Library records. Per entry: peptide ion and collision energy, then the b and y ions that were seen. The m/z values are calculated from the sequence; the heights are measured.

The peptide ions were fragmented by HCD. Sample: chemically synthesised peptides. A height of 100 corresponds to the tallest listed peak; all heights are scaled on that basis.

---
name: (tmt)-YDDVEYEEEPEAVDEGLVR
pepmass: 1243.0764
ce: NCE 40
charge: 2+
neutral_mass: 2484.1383
data:
  175.119: 35  # y1
  274.187: 5  # y2
  387.271: 3  # y3
  393.234: 14  # b1
  444.293: 38  # y4
  508.260: 35  # b2
  573.336: 76  # y5
  623.287: 100  # b3
  688.362: 7  # y6
  722.356: 22  # b4
  787.431: 3  # y7
  851.398: 44  # b5
  858.468: 18  # y8
  987.511: 3  # y9
  1014.462: 16  # b6
  1084.563: 41  # y10
  1143.504: 21  # b7
  1213.606: 10  # y11
  1272.547: 14  # b8
  1342.649: 8  # y12
  1401.589: 17  # b9
  1471.691: 6  # y13
  1634.754: 6  # y14
  1763.797: 5  # y15
  1862.865: 5  # y16
  1977.892: 3  # y17

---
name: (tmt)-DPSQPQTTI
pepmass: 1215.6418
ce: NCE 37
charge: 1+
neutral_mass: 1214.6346
data:
  233.150: 1  # y2
  334.197: 1  # y3
  345.197: 100  # b1
  442.250: 9  # b2
  462.256: 1  # y4
  529.282: 31  # b3
  559.309: 11  # y5
  657.341: 59  # b4
  754.393: 4  # b5
  871.452: 2  # y8
  882.452: 9  # b6
  983.500: 3  # b7

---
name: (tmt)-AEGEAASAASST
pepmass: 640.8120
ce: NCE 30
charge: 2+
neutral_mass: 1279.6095
data:
  207.098: 39  # y2
  616.314: 40  # b4
  687.351: 72  # b5
  758.388: 95  # b6
  845.420: 53  # b7
  916.457: 72  # b8
  987.494: 100  # b9
  1074.526: 54  # b10

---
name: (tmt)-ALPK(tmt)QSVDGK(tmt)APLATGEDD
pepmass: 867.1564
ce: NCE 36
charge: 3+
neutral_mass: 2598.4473
data:
  134.045: 2  # y1
  249.072: 8  # y2
  301.207: 45  # b1
  414.291: 40  # b2
  434.805: 6  # b4++
  435.136: 1  # y4
  498.834: 13  # b5++
  511.344: 1  # b3
  536.183: 4  # y5
  542.350: 24  # b6++
  591.884: 13  # b7++
  607.221: 4  # y6
  649.398: 100  # b8++
  677.908: 2  # b9++
  817.357: 9  # y8
  856.537: 7  # b10++
  888.395: 3  # y9
  892.056: 5  # b11++
  940.582: 3  # b12++
  996.661: 3  # b5
  997.124: 3  # b13++
  1032.643: 2  # b14++
  1083.693: 3  # b6
  1093.589: 6  # y17++
  1182.761: 3  # b7
  1297.788: 7  # b8
  1302.674: 22  # y11
  1417.701: 5  # y12

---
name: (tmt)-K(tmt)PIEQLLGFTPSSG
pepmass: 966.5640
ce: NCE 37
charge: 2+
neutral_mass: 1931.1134
data:
  163.071: 5  # y2
  250.103: 14  # y3
  347.156: 65  # y4
  448.204: 15  # y5
  587.428: 83  # b1
  640.921: 58  # b7++
  669.431: 100  # b8++
  684.481: 3  # b2
  742.966: 9  # b9++
  793.490: 3  # b10++
  797.565: 8  # b3
  926.608: 15  # b4
  1054.666: 22  # b5
  1167.750: 17  # b6
  1280.834: 8  # b7
  1337.856: 11  # b8
  1484.924: 3  # b9

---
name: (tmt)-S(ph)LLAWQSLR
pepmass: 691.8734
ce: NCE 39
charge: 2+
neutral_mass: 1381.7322
data:
  175.119: 100  # y1
  288.203: 15  # y2
  375.235: 18  # y3
  397.169: 31  # b1
  503.294: 19  # y4
  510.253: 4  # b2
  623.337: 26  # b3
  689.373: 28  # y5
  694.374: 35  # b4
  760.410: 44  # y6
  873.494: 32  # y7
  880.453: 7  # b5
  986.578: 33  # y8
  1008.512: 2  # b6

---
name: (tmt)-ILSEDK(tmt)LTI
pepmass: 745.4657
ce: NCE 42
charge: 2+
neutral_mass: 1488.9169
data:
  233.150: 3  # y2
  343.254: 100  # b1
  456.338: 43  # b2
  543.370: 16  # b3
  572.853: 18  # b6++
  629.395: 9  # b7++
  672.413: 13  # b4
  679.918: 5  # b8++
  703.492: 29  # y4
  787.440: 43  # b5
  818.518: 7  # y5
  947.561: 4  # y6
  1034.593: 13  # y7
  1147.677: 10  # y8

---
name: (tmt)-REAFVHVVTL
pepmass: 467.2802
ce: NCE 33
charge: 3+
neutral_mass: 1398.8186
data:
  132.102: 3  # y1
  233.150: 11  # y2
  416.748: 11  # b5++
  485.277: 100  # b6++
  534.811: 25  # b7++
  584.345: 4  # b8++
  832.488: 6  # b5
  969.547: 1  # b6